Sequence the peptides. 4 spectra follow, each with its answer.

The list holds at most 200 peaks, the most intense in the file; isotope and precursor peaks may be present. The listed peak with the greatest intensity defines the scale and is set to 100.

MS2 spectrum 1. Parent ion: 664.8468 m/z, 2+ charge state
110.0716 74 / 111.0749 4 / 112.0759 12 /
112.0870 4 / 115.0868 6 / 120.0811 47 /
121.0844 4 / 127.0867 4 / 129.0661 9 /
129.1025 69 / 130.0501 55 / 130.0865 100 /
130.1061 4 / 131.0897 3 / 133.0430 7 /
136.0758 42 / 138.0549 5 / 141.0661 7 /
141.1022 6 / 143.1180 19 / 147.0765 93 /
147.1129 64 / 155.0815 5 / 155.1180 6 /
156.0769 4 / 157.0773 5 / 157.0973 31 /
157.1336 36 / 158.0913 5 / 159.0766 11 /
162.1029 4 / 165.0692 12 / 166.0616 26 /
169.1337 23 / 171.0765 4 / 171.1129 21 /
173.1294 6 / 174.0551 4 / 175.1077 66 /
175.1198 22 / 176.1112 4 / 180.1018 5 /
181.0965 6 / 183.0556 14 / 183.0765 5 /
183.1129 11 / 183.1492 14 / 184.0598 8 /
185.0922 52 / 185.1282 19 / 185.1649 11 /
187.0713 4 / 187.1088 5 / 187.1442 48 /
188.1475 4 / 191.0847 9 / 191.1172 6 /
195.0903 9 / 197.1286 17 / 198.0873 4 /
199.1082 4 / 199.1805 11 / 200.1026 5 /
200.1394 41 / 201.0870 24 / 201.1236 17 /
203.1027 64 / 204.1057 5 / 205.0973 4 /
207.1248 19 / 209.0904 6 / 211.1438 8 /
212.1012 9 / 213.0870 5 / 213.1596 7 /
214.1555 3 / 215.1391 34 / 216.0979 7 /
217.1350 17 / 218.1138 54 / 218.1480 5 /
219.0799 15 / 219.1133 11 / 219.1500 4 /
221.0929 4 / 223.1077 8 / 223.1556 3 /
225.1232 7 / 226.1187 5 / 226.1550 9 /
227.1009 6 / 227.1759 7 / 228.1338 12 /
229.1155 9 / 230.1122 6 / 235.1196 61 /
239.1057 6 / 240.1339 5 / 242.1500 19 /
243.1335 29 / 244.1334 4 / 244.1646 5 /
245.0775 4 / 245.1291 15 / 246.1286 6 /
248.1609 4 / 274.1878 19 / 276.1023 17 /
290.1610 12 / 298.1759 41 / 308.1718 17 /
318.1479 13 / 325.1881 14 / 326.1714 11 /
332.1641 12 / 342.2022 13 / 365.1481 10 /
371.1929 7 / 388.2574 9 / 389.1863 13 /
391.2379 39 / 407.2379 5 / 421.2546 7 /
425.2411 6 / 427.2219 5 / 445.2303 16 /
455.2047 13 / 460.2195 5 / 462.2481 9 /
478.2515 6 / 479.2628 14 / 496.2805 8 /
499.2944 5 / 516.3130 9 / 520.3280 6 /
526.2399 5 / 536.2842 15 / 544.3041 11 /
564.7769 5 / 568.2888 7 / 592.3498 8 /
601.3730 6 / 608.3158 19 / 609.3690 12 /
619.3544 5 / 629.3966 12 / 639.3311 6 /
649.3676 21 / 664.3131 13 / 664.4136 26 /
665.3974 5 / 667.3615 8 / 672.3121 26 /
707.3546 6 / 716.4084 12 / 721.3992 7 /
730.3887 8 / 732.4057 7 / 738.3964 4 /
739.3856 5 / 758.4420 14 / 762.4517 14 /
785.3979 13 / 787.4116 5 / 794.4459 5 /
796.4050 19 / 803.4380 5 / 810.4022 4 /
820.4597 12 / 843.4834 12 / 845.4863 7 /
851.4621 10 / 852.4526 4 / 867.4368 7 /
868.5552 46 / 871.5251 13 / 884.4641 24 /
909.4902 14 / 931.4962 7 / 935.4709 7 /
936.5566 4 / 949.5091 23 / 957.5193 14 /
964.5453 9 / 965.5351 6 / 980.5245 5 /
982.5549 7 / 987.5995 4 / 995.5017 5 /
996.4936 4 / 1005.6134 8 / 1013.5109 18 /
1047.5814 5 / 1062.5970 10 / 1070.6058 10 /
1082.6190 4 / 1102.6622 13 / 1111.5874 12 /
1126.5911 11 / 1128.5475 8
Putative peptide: TTIEVIHGLM(+15.99)AQ
ID confidence: 0.99
Peak annotations: y1 147.0765; Imm-H 110.0716; a2 175.1077; b2 203.1027; y1-17 130.0501; y2 218.1138; b2-18 185.0922; b3-18 298.1759; y6 672.3121; y8 884.4641; y2-17 201.0870; y9-64 949.5091; y6-64 608.3158; y9 1013.5109; internal IHG 308.1718; b4 445.2303; internal EVIH 479.2628; internal GLM(+15.99)A 389.1863; y7 785.3979; internal IEV 342.2022; internal HGLM(+15.99) 455.2047; internal GLM(+15.99) 318.1479; internal LM(+15.99)A 332.1641; b10 1111.5874; b5 544.3041; y10 1126.5911; y10-64 1062.5970; y3 365.1481; b8 851.4621; y1-18 129.0661; b9 964.5453; y7-64 721.3992; y8-17 867.4368; internal IHGL 421.2546; b10-64 1047.5814; y2-18 200.1026; internal VIHG 407.2379; y9-18 995.5017; b7 794.4459; b4-18 427.2219; y4-18 460.2195; b2 M+1 204.1057; a9 936.5566; a2 M+1 176.1112; Imm-H M+1 111.0749

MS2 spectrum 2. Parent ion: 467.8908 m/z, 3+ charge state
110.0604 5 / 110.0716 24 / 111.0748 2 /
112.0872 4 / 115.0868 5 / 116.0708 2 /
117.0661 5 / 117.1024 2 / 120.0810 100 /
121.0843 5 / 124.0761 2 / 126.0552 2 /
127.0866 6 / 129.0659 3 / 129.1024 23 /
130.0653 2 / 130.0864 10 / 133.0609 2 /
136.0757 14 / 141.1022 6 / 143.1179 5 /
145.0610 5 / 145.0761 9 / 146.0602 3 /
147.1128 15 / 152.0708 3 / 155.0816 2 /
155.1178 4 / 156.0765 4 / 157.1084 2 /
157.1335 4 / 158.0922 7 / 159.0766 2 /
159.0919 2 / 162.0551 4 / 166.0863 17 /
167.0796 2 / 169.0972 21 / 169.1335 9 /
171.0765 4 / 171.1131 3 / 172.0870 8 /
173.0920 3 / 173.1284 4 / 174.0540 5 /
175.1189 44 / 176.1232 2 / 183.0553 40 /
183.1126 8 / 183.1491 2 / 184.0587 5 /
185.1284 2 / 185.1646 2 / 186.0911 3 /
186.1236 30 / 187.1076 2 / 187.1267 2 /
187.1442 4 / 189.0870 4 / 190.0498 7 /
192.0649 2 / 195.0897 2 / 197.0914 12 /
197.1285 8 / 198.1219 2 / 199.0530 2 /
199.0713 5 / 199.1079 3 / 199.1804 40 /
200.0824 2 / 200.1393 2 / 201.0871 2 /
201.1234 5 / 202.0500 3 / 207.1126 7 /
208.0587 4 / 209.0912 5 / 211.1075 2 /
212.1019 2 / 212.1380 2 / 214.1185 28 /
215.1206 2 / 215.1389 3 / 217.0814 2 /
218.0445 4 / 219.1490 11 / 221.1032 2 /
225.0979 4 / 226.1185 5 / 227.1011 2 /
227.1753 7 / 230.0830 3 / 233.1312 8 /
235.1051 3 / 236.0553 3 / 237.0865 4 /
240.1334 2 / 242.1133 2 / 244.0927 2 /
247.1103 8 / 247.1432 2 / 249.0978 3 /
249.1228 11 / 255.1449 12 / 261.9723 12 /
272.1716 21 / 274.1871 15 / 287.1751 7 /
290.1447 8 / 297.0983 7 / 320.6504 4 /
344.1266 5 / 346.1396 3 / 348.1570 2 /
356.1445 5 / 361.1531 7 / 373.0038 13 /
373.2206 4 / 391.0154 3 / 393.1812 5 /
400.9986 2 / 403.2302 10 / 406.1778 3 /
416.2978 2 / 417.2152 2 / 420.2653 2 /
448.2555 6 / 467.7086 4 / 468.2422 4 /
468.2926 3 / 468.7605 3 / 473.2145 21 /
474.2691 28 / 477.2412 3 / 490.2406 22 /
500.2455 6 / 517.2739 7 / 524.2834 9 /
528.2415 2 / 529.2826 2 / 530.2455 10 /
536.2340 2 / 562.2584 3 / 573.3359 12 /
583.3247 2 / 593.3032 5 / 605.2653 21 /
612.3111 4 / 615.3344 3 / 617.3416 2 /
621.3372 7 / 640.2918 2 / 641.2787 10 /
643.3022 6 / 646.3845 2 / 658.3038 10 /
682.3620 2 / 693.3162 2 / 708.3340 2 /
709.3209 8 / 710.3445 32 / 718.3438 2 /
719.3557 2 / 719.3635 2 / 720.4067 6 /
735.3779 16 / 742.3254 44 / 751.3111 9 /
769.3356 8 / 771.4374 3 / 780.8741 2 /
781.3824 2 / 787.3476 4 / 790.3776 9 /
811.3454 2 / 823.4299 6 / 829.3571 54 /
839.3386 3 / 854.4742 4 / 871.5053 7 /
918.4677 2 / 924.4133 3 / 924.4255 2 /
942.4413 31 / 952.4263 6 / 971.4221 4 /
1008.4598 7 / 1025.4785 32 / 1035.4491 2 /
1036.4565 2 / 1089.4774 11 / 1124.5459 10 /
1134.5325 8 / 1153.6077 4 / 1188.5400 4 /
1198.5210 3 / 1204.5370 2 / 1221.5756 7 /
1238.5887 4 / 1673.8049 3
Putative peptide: VNVM(+15.99)LSHDW(+31.99)PR
ID confidence: 0.90
Peak annotations: y6 829.3571; y5 742.3254; y1 175.1189; y8-64 1025.4785; y7 942.4413; a2 186.1236; b2 214.1185; Imm-H 110.0716; y3 490.2406; y3-17 473.2145; y2 272.1716; y4 605.2653; b2-17 197.0914; y2-17 255.1449; y8 1089.4774; y9-64 1124.5459; y1-17 158.0922; internal NVM(+15.99) 361.1531; y10-64 1238.5887; Imm-R-17 112.0872; y9 1188.5400; y6-18^2+ 406.1778; b2 M+1 215.1206; y1 M+1 176.1232; a2 M+1 187.1267; y1-18 157.1084; y7-18 924.4255; y6-18 811.3454; internal M(+15.99)LS 348.1570; y8-18^2+ 536.2340; Imm-W 159.0919; Imm-H M+1 111.0748

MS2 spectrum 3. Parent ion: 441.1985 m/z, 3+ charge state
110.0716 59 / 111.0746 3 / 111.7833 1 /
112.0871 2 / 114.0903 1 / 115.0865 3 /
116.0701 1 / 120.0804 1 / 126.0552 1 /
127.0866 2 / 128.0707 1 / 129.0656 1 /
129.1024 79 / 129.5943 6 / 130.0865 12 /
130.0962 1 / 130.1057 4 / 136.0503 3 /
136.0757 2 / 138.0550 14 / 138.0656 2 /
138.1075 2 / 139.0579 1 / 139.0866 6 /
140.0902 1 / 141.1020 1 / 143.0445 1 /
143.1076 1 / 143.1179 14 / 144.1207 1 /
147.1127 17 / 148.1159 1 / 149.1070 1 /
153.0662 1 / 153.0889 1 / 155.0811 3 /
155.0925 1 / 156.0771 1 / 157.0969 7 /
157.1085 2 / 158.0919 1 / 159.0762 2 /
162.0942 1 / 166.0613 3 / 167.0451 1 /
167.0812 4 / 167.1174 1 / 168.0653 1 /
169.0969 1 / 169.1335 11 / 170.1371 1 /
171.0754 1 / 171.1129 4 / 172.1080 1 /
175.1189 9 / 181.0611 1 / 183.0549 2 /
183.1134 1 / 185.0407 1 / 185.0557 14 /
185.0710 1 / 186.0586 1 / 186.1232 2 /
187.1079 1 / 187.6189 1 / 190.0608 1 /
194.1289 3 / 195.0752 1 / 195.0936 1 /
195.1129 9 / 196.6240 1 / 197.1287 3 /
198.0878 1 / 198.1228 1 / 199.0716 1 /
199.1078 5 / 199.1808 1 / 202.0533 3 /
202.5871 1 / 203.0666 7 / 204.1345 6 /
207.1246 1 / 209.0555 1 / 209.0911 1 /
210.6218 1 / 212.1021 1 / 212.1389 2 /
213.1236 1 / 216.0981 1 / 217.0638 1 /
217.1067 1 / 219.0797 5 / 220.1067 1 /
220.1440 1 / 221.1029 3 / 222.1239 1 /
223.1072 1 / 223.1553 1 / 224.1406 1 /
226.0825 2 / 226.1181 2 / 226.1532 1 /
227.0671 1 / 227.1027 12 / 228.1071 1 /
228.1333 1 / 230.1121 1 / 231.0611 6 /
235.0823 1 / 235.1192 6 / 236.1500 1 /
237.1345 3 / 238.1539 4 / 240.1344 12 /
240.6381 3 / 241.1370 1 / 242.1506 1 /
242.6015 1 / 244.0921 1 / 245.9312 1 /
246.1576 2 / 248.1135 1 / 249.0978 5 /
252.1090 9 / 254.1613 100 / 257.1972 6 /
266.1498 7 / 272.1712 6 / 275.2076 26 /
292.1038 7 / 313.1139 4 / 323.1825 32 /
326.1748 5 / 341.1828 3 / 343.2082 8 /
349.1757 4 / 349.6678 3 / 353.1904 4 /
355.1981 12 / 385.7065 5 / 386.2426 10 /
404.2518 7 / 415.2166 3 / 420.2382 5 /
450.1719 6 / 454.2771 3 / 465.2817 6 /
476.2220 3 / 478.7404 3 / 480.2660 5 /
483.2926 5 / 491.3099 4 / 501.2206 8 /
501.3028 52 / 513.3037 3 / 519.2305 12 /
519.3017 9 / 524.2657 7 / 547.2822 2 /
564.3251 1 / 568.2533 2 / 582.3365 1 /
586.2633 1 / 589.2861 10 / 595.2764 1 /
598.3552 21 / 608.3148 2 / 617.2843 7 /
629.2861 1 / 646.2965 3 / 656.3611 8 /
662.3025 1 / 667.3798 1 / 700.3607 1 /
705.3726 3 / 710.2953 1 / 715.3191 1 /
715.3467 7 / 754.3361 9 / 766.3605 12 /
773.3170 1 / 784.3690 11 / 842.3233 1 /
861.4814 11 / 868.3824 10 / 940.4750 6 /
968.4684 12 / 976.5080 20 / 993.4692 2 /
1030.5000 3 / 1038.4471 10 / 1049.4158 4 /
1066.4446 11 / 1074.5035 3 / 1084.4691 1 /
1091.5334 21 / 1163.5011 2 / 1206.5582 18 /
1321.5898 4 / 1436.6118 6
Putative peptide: DDDDRPQHAPR
ID confidence: 0.90
Peak annotations: y2-18 254.1613; Imm-H 110.0716; y9 1091.5334; y8 976.5080; y10 1206.5582; y7 861.4814; y1 175.1189; y3 343.2082; a2 203.0666; y2 272.1712; b2 231.0611; y4 480.2660; y8^3+ 326.1748; precursor 1321.5898; y6^2+ 353.1904; y9-17 1074.5035; y6 705.3726; Imm-H M+1 111.0746; Imm-R-17 112.0871; y1-18 157.1085; b7 842.3233; y10-17^2+ 595.2764; y3^2+ 172.1080; y1-17 158.0919

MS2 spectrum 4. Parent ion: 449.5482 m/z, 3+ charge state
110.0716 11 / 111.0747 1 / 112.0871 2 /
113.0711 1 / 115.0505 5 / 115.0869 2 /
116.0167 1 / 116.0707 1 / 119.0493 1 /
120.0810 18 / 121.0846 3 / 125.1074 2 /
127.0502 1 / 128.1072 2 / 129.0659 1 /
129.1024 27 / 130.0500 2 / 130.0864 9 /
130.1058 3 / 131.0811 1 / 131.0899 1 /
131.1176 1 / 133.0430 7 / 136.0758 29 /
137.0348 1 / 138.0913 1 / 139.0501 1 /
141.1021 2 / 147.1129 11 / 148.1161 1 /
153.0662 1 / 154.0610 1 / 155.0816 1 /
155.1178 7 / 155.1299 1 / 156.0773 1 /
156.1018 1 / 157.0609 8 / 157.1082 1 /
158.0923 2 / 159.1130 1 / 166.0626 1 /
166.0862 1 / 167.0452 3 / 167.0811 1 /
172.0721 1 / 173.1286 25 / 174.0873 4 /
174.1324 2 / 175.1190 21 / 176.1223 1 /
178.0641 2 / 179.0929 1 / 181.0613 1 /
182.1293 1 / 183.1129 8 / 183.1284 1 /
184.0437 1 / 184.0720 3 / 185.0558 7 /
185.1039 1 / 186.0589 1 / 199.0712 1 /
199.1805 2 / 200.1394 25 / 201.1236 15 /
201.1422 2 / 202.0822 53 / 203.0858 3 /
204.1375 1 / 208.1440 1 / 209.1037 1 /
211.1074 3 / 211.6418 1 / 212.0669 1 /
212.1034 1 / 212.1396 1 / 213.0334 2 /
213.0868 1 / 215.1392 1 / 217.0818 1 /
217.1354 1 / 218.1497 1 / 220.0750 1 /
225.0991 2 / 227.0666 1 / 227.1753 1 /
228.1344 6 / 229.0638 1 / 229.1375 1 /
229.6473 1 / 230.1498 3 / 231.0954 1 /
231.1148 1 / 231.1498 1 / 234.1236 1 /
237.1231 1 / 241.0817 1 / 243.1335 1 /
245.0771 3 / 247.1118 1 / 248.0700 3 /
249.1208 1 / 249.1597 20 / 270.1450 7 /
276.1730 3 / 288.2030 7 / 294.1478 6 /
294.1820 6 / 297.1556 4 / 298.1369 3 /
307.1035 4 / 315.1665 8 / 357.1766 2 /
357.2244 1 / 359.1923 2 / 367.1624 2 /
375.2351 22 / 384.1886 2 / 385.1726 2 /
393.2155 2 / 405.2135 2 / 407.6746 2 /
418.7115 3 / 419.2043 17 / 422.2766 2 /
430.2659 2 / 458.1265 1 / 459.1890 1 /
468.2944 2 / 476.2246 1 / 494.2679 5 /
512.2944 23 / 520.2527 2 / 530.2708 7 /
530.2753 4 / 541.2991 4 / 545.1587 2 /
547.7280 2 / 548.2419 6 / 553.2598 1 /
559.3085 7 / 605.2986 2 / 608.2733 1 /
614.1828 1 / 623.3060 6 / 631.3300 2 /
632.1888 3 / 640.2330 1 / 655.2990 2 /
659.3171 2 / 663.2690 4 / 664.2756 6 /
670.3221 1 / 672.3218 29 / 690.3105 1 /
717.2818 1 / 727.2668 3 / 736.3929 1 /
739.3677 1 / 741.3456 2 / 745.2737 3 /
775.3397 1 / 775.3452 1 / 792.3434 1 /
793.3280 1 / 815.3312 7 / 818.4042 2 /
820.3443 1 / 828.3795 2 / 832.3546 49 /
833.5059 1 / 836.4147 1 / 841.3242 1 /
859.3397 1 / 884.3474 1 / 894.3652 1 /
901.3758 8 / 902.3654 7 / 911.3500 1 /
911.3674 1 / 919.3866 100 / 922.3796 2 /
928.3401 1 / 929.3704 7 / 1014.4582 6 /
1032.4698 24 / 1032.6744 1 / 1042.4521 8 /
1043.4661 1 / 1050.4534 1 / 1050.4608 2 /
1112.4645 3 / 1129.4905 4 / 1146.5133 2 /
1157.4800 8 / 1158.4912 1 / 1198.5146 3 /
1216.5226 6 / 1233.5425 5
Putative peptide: ISNLSC(+57.02)C(+57.02)HSIR
ID confidence: 0.99
Peak annotations: y7 919.3866; internal SN 202.0822; y6 832.3546; y5 672.3218; internal NL-28 200.1394; a2 173.1286; y8 1032.4698; y4 512.2944; y3 375.2351; y1 175.1190; b2 201.1236; Imm-H 110.0716; y7-18 901.3758; b3 315.1665; b2-18 183.1129; y2 288.2030; y6-17 815.3312; y7-17 902.3654; Imm-C(cam) 133.0430; internal NL 228.1344; y10-17 1216.5226; y8-18 1014.4582; y10 1233.5425; b3-18 297.1556; internal SN-28 174.0873; y9-17 1129.4905; b3-17 298.1369; internal SN M+1 203.0858; internal SC(+57.02) 248.0700; internal SN-18 184.0720; internal NL-28 M+1 201.1422; internal SC(+57.02)C(+57.02)H 545.1587; y9 1146.5133; y5-17 655.2990; Imm-R-17 112.0871; internal HS 225.0991; y6-18^2+ 407.6746; a2 M+1 174.1324; y1-17 158.0923; y3-18 357.2244; y1-18 157.1082; y10-18^2+ 608.2733; y1 M+1 176.1223; internal SC(+57.02)-28 220.0750; internal C(+57.02)C(+57.02)H 458.1265; Imm-H M+1 111.0747; internal NL M+1 229.1375

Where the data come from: The study's record names Spodoptera frugiperda and Trichoplusia ni. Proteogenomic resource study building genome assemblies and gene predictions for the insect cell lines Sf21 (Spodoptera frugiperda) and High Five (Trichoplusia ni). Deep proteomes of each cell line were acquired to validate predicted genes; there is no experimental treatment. Proteins were digested with trypsin. The software merged each recognised isotope cluster into one peak at charge 1.